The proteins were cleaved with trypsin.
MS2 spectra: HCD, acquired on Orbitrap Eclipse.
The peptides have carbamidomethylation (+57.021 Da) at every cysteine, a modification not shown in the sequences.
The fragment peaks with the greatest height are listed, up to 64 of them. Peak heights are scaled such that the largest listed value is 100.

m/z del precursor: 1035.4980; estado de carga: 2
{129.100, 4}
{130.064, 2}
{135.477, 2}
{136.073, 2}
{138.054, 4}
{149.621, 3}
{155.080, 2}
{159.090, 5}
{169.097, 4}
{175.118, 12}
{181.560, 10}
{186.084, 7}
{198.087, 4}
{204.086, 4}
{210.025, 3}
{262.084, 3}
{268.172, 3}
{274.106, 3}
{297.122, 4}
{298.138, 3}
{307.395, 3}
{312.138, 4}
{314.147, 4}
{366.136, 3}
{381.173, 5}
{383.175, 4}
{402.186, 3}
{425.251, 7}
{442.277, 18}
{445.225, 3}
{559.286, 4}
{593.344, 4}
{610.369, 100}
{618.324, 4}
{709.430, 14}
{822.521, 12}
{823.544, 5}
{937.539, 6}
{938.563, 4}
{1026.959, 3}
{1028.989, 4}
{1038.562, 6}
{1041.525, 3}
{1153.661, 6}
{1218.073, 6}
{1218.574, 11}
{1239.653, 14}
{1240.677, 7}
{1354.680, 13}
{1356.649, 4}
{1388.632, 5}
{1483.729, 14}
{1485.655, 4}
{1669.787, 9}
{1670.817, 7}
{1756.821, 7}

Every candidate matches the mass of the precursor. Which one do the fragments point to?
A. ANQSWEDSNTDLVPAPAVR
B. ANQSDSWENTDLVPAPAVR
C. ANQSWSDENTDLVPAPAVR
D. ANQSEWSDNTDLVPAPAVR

ANQSWEDSNTDLVPAPAVR (A). The b and y ions that match come to 13 for A, 10 for B, 11 for C and 11 for D.

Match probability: 99%
Marked peaks: 175.118: y1 | 442.277: y4 | 610.369: y6 | 709.430: y7 | 822.521: y8 | 937.539: y9 | 1239.653: y12 | 1354.680: y13 | 1483.729: y14 | 1669.787: y15 | 1756.821: y16 | 186.084: b2 | 314.147: b3 | 425.251: y4-17 | 593.344: y6-17 | 297.122: b3-17 | 383.175: b4-18 | 1026.959: parent-17^2 | 169.097: internal-PA | 159.090: imm. W